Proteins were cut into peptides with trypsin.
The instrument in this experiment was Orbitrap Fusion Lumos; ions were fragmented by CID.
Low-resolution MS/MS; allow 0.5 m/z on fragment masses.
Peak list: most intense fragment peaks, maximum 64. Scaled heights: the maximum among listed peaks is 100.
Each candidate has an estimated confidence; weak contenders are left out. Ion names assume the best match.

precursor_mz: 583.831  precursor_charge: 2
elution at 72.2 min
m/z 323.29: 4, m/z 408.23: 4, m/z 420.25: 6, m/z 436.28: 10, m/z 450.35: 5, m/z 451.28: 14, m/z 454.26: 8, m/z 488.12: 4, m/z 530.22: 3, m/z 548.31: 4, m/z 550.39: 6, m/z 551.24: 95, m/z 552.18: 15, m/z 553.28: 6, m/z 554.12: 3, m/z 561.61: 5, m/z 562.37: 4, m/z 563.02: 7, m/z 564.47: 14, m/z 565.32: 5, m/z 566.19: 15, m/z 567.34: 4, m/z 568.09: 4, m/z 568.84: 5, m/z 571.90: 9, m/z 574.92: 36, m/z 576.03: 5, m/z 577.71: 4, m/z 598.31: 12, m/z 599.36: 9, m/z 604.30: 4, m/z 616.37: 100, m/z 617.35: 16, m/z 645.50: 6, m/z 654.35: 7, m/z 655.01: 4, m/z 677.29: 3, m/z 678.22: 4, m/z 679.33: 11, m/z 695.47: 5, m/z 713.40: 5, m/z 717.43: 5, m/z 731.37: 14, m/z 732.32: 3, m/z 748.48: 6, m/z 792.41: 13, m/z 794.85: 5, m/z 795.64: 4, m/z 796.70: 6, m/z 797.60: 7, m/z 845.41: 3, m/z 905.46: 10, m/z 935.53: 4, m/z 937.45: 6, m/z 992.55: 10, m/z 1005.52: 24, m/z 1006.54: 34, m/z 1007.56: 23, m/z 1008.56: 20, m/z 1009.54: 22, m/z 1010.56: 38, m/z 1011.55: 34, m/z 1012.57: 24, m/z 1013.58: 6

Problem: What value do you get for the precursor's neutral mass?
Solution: Using (m/z − 1.00728) × 2, the mass is 1165.647 Da.

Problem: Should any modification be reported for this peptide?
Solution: Yes, a TMTpro tag on the N-terminus.

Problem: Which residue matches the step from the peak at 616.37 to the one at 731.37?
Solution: The distance between the peaks is 115.00, which fits the residue mass of aspartate (D), 115.03.

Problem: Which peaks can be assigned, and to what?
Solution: y(5) 616.37, y(6) +D 731.37, b(1) +[TMTpro]-M 436.28, b(2) +D 551.24, b(3) +Q 679.33, b(4) +I 792.41, b(5) +I 905.46, b(6) +S 992.55, y(5)-H2O 598.31, y(6)-H2O 713.40, a(1) 408.23, prec-H2O++ 574.92, b(2) 13C 552.18, y(5) 13C 617.35, y(6) 13C 732.32

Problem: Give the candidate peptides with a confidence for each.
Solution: [TMTpro]-MDQIISR - 99%